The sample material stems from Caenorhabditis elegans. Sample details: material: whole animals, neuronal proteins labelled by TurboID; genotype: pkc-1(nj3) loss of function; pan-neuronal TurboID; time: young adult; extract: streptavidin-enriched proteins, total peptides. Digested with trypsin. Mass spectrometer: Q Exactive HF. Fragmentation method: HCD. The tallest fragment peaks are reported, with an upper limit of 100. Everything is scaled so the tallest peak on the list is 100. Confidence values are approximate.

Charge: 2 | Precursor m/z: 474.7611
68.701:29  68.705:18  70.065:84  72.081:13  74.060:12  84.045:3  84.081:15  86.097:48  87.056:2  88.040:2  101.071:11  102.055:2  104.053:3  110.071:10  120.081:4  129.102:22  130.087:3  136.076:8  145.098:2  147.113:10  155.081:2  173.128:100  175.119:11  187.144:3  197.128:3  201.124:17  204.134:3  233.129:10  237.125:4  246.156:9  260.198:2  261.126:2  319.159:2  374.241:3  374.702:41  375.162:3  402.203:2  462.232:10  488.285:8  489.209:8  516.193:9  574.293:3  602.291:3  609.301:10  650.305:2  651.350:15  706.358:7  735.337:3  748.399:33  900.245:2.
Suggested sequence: TVPYNNLK
Est. probability: 0.99
PTMs: none | Chemical formula: C43H69N11O13 | Precursor mass error: +0.0 ppm | Bonds covered: 6 of 7 | Protein match: Probable ornithine aminotransferase, mitochondrial (oatr-1, Q18040) | Location: 187-194 | Organism: Caenorhabditis elegans | Order not shown by the fragments: T1-V2
Fragment matches: 70.065 = imm. P | 72.081 = imm. V | 74.060 = a1 | 84.081 = imm. K-NH3 | 86.097 = imm. L/I | 87.056 = imm. N | 129.102 = y1-H2O | 130.087 = y1-NH3 | 136.076 = imm. Y | 147.113 = y1 | 173.128 = a2 | 197.128 = int VP | 201.124 = b2 | 233.129 = int PY-CO | 260.198 = y2 | 261.126 = int PY | 374.241 = y3 | 374.702 = y6++ | 488.285 = y4 | 489.209 = int PYNN | 602.291 = int PYNNL | 651.350 = y5 | 748.399 = y6